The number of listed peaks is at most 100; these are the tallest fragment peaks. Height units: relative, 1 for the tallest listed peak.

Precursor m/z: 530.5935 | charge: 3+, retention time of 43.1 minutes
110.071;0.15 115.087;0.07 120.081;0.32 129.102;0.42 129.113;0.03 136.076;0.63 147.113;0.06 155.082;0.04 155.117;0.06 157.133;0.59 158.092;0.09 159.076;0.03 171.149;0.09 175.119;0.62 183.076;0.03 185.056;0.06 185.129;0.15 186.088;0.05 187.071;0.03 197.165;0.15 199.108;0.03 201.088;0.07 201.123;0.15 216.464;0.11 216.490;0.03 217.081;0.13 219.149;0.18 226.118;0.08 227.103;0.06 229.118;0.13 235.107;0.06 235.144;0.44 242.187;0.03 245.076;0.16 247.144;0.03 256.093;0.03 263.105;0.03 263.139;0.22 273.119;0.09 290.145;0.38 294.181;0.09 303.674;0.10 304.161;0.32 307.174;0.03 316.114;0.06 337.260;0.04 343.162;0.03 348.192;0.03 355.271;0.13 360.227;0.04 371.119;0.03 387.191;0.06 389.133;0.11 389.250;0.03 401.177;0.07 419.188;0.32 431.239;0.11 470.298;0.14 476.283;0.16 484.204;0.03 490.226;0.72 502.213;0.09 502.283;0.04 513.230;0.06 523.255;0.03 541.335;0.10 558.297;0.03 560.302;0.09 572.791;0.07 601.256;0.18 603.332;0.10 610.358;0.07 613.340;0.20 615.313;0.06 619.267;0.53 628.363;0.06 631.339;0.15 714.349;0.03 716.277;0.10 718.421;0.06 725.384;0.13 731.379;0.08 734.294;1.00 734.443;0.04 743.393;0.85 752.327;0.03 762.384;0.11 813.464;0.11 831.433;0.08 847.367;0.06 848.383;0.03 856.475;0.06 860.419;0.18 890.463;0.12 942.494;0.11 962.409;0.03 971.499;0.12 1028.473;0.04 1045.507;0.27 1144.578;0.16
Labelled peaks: 734.294 is y6; 743.393 is b7; 490.226 is y4; 175.119 is y1; 619.267 is y5; 290.145 is y2; 419.188 is y3; 601.256 is y5-H2O; 245.076 is int(DE); 201.123 is int(ID-CO); 470.298 is b4; 229.118 is int(ID); 355.271 is b3; 725.384 is b7-H2O; 217.081 is int(DE-CO); 971.499 is b9; 389.133 is int(DASD); 716.277 is y6-H2O; 541.335 is b5; 158.092 is y1-NH3; 273.119 is y2-NH3; 610.358 is b6-H2O; 401.177 is y3-H2O; 201.088 is int(EA); 628.363 is b6; 856.475 is b8; 316.114 is int(DEA); 337.260 is b3-H2O; 187.071 is int(DA); 183.076 is int(EA-H2O); 962.409 is y8; 242.187 is b2; 159.076 is int(AS); 129.113 is R immonium
Peptide call: KIIDASDIDEAEDR
Reliability: near certain, 99%
Formula: C65H108N18O28
Calculated monoisotopic mass: 1588.7580 Da
Precursor error: +0.4 ppm
Matched intensity: 47%
Backbone bonds with an ion: 12 of 13
From protein: ATP-dependent zinc metalloprotease FtsH (ftsH, A0AAX1K1F0)
Position in protein: 412-425
Species: Streptococcus mutans
Precursor neutral mass: 1588.759 Da
Residues whose order the peaks leave open: K1-I2
Apparently also in the isolation window: AIYVVGQEQTAHFK, charge 3, m/z 530.95; its peaks: 147.113 is y1; 185.129 is b2; 294.181 is y2; 348.192 is b3; 431.239 is y3; 731.379 is y6; 1045.507 is y9; 1144.578 is y10

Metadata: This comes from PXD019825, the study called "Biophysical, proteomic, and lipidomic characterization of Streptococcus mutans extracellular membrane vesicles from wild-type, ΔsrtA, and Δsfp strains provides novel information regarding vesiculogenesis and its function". The sample analysed here came from Streptococcus mutans serotype C. Conditions of this sample: material: cytoplasmic membrane; medium: Terleckyj defined medium; genotype: wild type. Enzyme: trypsin. Data were collected on Q Exactive HF.